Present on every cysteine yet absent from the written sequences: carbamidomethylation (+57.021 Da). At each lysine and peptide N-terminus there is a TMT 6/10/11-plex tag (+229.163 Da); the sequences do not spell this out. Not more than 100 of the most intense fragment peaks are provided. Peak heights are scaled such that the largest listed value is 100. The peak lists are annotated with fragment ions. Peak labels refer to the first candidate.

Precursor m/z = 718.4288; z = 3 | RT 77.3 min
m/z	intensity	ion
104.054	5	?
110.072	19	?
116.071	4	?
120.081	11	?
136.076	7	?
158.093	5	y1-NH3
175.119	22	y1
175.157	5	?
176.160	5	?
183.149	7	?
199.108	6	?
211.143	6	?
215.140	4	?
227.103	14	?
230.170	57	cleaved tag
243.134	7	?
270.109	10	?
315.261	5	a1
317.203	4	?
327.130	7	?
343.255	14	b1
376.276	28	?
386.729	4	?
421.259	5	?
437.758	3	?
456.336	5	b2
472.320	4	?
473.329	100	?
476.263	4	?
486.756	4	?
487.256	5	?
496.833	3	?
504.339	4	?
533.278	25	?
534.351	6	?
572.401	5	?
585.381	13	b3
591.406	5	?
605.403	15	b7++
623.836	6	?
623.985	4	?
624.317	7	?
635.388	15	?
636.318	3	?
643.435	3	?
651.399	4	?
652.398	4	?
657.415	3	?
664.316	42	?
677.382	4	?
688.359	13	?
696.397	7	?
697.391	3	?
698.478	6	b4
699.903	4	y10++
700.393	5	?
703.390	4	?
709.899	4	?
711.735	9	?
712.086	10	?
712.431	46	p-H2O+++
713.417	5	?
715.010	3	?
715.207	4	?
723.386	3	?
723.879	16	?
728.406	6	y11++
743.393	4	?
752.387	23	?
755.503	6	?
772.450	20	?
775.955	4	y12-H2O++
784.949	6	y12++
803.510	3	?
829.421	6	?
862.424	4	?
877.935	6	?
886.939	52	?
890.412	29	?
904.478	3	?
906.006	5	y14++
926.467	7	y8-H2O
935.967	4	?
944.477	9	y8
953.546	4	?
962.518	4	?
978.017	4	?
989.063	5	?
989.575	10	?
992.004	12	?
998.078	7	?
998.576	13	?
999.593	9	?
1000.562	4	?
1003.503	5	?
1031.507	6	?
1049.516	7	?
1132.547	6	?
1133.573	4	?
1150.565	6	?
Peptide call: LLELGPKP(+15.99)EVAQQTR [low]
Neutral mass: 2152.265 Da

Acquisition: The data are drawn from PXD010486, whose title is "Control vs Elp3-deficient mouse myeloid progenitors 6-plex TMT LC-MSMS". Species sampled: Mus musculus. The sample: material: bone marrow myeloid progenitor cells (Lineage- Sca1- Kit+); genotypes mixed: control (Elp3 floxed) and Elp3-deficient (Elp3 floxed vav-iCre), 3 each. Digestion protease: trypsin. Instrument: Q Exactive.